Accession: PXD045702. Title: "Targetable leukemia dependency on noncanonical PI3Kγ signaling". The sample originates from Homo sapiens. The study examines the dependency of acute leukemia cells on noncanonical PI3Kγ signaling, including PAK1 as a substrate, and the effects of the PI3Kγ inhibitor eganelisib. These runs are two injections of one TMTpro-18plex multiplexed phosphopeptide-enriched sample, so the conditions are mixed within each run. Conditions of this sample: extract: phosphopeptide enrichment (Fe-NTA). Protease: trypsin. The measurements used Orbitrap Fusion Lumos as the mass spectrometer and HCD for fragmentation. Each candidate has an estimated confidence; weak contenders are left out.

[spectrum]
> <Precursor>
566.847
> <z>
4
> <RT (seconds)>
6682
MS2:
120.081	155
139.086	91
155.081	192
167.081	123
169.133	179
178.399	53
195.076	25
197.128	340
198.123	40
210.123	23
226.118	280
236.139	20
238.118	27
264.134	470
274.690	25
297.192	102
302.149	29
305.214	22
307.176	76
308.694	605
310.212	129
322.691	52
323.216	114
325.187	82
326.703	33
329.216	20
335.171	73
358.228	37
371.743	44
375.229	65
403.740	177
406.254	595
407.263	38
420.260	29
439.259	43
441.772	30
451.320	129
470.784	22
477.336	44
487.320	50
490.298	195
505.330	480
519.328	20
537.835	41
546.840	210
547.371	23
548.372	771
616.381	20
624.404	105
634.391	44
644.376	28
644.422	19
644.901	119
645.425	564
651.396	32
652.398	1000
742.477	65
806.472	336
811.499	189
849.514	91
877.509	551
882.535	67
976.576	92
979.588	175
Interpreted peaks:
| m/z | ion |
|---|---|
| 451.320 | y1+ |
| 548.372 | y2+ |
| 274.690 | y2++ |
| 645.425 | y3+ |
| 323.216 | y3++ |
| 742.477 | y4+ |
| 371.743 | y4++ |
| 811.499 | y5+ |
| 406.254 | y5++ |
| 882.535 | y6+ |
| 441.772 | y6++ |
| 979.588 | y7+ |
| 490.298 | y7++ |
| 546.840 | y8++ |
| 644.901 | y10++ |
| 505.330 | b2+ |
| 652.398 | b3+ |
| 806.472 | b5+ |
| 877.509 | b6+ |
| 976.576 | b7+ |
| 537.835 | y8-H2O++ |
| 487.320 | b2-H2O+ |
| 634.391 | b3-H2O+ |
| 477.336 | a2+ |
| 624.404 | a3+ |
| 849.514 | a6+ |
| 139.086 | int(S[-18.0106]P-CO) |
| 155.081 | int(PG) |
| 167.081 | int(S[-18.0106]P) |
| 169.133 | int(VP-CO) |
| 197.128 | int(VP) |
| 226.118 | int(PGA) |
| 238.118 | int(PAS[-18.0106]) |
| 264.134 | int(S[-18.0106]PP) |
| 302.149 | int(FPG) |
| 310.212 | int(PVL) |
| 325.187 | int(PGAV) |
| 335.171 | int(PAS[-18.0106]P) |
| 407.263 | int(PVLP) |
| 120.081 | imm F |
| 305.214 | cleaved tag |
Peptide matches:
- [+304.2071]-TVFPGAVPVLPAS[-18.0106]PPPK[+304.2071] 90%
Modified residues: a TMTpro tag on the N-terminus, dehydration on S13 and a TMTpro tag on K17
Chemical formula: C97[13C]14H176N20[15N]4O25
Theoretical neutral mass: 2263.3590 Da
Bond coverage: 13 of 16
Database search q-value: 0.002
Protein: Epidermal growth factor receptor substrate 15-like 1 (EPS15L1, Q9UBC2)
Taxon: Homo sapiens
Stretches of unproven order: T1-V2, P4-G5, P8-V9